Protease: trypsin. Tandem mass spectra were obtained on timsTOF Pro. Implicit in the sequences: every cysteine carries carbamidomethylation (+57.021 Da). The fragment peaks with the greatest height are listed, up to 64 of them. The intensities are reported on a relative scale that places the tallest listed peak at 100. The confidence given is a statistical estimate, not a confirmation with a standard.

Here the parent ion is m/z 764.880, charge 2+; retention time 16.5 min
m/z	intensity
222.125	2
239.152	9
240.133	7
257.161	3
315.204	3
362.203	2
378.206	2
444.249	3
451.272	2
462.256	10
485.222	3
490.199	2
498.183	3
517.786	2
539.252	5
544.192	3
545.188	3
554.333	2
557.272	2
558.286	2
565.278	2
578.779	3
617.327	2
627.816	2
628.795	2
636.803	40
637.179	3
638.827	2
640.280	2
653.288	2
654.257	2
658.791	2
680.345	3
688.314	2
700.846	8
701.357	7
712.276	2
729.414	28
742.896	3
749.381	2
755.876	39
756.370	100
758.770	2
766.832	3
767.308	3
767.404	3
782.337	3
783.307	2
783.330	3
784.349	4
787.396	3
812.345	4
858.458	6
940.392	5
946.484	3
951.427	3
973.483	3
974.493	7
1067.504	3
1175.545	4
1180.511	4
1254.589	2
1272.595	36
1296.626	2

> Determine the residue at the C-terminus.
Lysine, written K.

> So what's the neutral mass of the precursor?
Mass (neutral) 1527.745 Da, computed as (m/z − 1.00728) × 2.

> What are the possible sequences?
{"QKPSDDEPAVEVSK": 0.99}

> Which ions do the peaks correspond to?
462.256 = y4+, 729.414 = y7+, 858.458 = y8+, 973.483 = y9+, 1175.545 = y11+, 1272.595 = y12+, 636.803 = y12++, 700.846 = y13++, 257.161 = b2+, 1067.504 = b10+, 315.204 = y3-H2O+, 444.249 = y4-H2O+, 1254.589 = y12-H2O+, 239.152 = b2-H2O+, 240.133 = b2-NH3+, 539.252 = b5-NH3+, 653.288 = b6-H2O+, 782.337 = b7-H2O+, 755.876 = prec-H2O++, 756.370 = prec-NH3++, 544.192 = int. PSDDE

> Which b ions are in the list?
b2 and b10.

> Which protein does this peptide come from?
cAMP-dependent protein kinase regulatory subunit (EDS130_LOCUS24150, A0A814UMN8, Adineta ricciae), residues 334 to 347; the same sequence is also encoded elsewhere (other genes: 1).